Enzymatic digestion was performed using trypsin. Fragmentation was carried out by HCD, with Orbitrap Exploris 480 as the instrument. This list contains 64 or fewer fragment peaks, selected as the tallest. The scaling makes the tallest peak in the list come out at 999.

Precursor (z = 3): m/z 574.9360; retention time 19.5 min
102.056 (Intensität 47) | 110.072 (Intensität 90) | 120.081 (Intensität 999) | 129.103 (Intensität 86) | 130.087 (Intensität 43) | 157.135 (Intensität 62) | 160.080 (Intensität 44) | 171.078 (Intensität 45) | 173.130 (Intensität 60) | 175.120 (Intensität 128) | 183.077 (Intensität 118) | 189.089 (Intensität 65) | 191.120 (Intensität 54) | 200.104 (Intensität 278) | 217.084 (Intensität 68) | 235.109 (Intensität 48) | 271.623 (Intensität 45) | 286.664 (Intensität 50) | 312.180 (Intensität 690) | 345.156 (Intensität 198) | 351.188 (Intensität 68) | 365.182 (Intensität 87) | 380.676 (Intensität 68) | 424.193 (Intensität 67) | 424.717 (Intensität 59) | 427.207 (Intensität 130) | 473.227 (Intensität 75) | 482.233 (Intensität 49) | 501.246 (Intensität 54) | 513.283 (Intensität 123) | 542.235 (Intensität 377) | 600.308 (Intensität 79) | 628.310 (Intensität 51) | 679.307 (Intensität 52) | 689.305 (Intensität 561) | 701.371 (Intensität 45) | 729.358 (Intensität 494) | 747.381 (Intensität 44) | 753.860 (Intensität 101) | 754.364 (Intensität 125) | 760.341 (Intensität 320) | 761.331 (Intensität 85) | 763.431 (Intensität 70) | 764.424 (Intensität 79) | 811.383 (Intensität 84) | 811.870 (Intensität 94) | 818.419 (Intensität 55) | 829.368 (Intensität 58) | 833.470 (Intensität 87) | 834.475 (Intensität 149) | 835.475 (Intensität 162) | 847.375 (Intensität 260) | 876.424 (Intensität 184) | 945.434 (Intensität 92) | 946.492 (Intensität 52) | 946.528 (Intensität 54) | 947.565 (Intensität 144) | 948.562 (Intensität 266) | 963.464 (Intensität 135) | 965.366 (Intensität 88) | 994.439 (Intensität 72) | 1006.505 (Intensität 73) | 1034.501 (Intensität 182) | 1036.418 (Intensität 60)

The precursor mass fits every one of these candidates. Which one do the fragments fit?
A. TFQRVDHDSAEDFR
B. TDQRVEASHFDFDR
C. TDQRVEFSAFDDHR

Best fit: C
Count the b and y ions that match: 3 for A, 9 for B and 23 for C.

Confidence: very strong
Matched peaks:
immonium E	102.056
immonium H	110.072
immonium F	120.081
y(1)	175.120
a(2)	189.089
b(2)	217.084
int FS	235.109
y(4)^2	271.623
y(2)	312.180
y(5)^2	345.156
b(6)^2	365.182
y(6)^2	380.676
y(7)^2	424.193
y(3)	427.207
b(8)-H2O^2	473.227
b(8)^2	482.233
b(4)	501.246
int QRVE	513.283
y(4)	542.235
b(5)	600.308
y(5)	689.305
b(6)	729.358
y(12)^2	753.860
y(12)^2 13C	754.364
y(6)	760.341
y(13)^2	811.383
y(7)-H2O	829.368
y(7)	847.375
b(7)	876.424
b(8)	963.464
y(8)	994.439
a(9)	1006.505
b(9)	1034.501